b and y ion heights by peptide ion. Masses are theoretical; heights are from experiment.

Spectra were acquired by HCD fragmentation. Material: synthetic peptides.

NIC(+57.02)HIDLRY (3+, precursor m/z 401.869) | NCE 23
182.081 1 y1
228.134 5 b2
338.182 3 y2
340.192 2 y5++
408.722 13 y6++
451.266 16 y3
488.737 100 y7++
545.279 18 y8++
566.293 11 y4
679.377 7 y5
816.436 2 y6

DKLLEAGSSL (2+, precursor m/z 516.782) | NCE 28
132.102 68 y1
219.134 100 y2
244.129 22 b2
306.166 12 y3
335.692 3 b6++
357.213 27 b3
363.187 9 y4
364.203 5 b7++
407.719 2 b8++
434.225 27 y5
451.235 2 b9++
470.297 46 b4
563.267 22 y6
599.340 31 b5
670.377 23 b6
676.351 4 y7
727.398 22 b7
789.435 4 y8
814.430 31 b8
901.463 29 b9

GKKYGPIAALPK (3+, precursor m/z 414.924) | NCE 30
147.113 11 y1
186.124 11 b2
244.166 100 y2
250.166 2 y5++
314.219 2 b3
316.182 12 b6++
355.234 7 y7++
357.250 13 y3
372.724 8 b7++
408.242 8 b8++
428.287 17 y4
443.761 12 b9++
477.282 4 b4
499.324 47 y5
529.324 9 y10++
534.303 9 b5
612.408 11 y6
631.356 7 b6
709.461 2 y7
744.440 3 b7
766.482 3 y8
886.515 6 b9
929.545 2 y9
999.599 1 b10

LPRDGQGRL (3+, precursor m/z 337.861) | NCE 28
132.102 2 y1
288.203 6 y2
345.224 7 y3
401.220 5 y7++
440.741 4 b8++
449.746 100 y8++
473.283 1 y4
530.305 25 y5
645.331 13 y6

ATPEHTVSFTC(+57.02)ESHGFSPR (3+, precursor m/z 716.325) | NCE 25
173.092 26 b2
272.172 5 y2
359.204 11 y3
394.196 5 y7++
538.733 5 y9++
563.294 37 y5
589.256 11 y10++
637.294 5 b6
700.353 11 y6
706.307 42 y12++
755.841 37 y13++
787.385 16 y7
806.365 47 y14++
874.894 53 y15++
939.415 21 y16++
987.942 100 y17++

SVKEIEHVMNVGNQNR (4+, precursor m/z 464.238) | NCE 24
175.119 4 y1
187.108 4 b2
266.135 2 y4++
289.162 9 y2
389.866 3 b10+++
412.219 5 b7++
417.220 21 y3
461.753 10 b8++
527.273 14 b9++
531.263 38 y4
584.295 100 b10++
584.786 63 y10++
588.285 25 y5
633.829 12 b11++
662.340 9 b12++
823.431 3 b7

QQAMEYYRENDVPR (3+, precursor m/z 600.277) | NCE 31
175.119 12 y1
257.124 6 b2
272.172 12 y2
328.162 3 b3
371.240 60 y3
443.230 10 y7++
486.267 3 y4
524.762 24 y8++
606.294 71 y9++
670.815 81 y10++
729.353 3 y6
736.335 50 y11++
771.854 100 y12++
835.883 8 y13++

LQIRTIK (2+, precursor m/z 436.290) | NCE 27
147.113 58 y1
242.150 57 b2
260.197 6 y2
306.695 9 b5++
315.719 2 y5++
355.234 2 b3
361.245 4 y3
363.237 2 b6++
379.748 49 y6++
511.335 5 b4
517.346 19 y4
612.383 25 b5
630.430 100 y5
725.467 47 b6
758.488 35 y6

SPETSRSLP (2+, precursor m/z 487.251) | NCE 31
116.071 98 y1
185.092 44 b2
314.135 18 b3
329.661 24 b6++
373.177 23 b7++
443.735 65 y8++
660.367 100 y6
789.410 96 y7
858.432 55 b8